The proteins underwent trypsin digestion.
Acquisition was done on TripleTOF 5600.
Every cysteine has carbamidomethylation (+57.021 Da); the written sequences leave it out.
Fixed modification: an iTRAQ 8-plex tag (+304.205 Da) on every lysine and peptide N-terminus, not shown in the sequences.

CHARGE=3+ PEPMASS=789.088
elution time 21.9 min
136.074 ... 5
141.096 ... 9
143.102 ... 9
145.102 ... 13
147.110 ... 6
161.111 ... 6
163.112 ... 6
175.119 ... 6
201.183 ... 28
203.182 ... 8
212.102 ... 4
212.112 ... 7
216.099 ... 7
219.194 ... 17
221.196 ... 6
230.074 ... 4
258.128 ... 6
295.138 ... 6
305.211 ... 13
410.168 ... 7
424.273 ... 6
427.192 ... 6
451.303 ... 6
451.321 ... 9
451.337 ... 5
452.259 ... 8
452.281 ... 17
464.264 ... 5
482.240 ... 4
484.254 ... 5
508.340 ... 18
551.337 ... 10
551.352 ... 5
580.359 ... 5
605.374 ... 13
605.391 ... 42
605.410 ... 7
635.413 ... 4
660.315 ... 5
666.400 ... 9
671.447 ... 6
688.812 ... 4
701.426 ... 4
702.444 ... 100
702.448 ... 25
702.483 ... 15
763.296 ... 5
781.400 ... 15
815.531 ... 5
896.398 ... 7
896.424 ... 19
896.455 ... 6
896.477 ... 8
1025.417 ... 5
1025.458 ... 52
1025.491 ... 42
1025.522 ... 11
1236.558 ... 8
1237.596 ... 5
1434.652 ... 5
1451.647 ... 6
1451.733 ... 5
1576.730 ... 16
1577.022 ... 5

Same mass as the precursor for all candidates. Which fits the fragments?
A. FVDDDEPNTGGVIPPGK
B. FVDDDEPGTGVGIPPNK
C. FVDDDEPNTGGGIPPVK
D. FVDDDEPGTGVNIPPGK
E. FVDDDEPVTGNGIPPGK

A, FVDDDEPNTGGVIPPGK.

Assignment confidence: 99%
Peak labels:
- y4, 702.444
- b6, 1025.458
- y3, 605.391
- b5, 896.424
- y2, 508.340
- b1, 452.281
- b4, 781.400
- intact tag, 305.211
- y1, 451.321
- b8, 1236.558
- int NT, 216.099
- int PNTGG, 427.192
- b11, 1451.647
- b2, 551.352
- y5, 815.531
- b11-NH3, 1434.652
- int PN, 212.102